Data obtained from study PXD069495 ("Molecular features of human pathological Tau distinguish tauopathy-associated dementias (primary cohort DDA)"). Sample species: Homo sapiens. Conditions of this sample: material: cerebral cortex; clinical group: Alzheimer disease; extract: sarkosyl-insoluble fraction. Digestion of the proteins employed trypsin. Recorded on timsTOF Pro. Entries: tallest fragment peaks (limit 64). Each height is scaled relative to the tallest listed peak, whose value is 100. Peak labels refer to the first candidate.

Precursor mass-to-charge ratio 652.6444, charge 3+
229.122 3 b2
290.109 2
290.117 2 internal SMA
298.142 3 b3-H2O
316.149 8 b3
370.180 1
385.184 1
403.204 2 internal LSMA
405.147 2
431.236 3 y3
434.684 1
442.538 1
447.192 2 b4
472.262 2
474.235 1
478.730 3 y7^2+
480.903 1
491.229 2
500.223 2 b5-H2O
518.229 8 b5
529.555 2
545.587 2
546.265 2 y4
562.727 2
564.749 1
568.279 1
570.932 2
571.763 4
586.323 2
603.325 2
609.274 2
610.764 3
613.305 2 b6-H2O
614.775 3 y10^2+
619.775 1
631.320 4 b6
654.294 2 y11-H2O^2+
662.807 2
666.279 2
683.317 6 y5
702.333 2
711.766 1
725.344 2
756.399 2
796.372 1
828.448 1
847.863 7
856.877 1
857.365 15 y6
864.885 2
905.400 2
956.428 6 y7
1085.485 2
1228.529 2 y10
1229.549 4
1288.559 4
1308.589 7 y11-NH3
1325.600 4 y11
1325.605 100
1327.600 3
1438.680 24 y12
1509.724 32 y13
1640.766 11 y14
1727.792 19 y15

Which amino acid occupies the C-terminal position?
R, arginine.

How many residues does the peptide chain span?
Its length is 17 residues.

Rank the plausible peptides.
DLSMALPSGQVC[Propionamide]HDQQR
P(correct): 99%